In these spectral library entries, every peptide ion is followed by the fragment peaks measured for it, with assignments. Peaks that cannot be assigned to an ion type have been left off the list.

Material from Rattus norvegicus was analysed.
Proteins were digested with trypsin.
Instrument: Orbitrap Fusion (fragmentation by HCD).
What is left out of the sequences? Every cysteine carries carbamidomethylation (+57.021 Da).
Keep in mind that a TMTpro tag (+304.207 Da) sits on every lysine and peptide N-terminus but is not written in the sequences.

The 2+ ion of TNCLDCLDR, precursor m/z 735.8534
158.092 71 "y1-17"
175.119 819 "y1"
273.119 91 "y2-17"
290.146 52 "y2"
305.214 68 "cleaved tag"
389.149 103 "int CLD"
403.229 49 "y3"
406.262 74 "b1"
520.305 86 "b2"
546.234 78 "y4-17"
563.260 999 "y4"
652.340 47 "a3"
661.260 51 "y5-17"
678.287 66 "y5"
680.335 176 "b3"
727.340 61 "prec-17^2"
908.446 271 "b5"
951.402 47 "y7"
1065.444 65 "y8"
1068.478 67 "b6"
Confidence: almost certain, 99%

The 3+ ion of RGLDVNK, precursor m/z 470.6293
305.214 501 "cleaved tag"
373.727 999 "b4^2"
451.320 443 "y1"
501.311 457 "b2-17"
565.363 483 "y2"
614.395 191 "b3-17"
664.431 323 "y3"
729.421 703 "b4-17"
746.448 629 "b4"
959.557 130 "b6"
Confidence: almost certain, 98%

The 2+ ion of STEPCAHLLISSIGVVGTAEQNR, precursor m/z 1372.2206
175.119 315 "y1"
305.215 367 "cleaved tag"
392.246 338 "b1"
417.221 303 "y3"
493.294 257 "b2"
546.264 140 "y4"
579.269 155 "int PCAHL"
594.341 324 "a3"
604.328 199 "b3-18"
622.337 999 "b3"
775.369 304 "y7"
879.421 172 "b5"
950.457 255 "b6"
1030.526 421 "y10"
1059.520 195 "a7"
1087.518 419 "b7"
1200.598 226 "b8"
1313.686 167 "b9"
1317.674 392 "y13"
1318.674 399 "y13 M+1"
1430.756 193 "y14"
Confidence: almost certain, 99%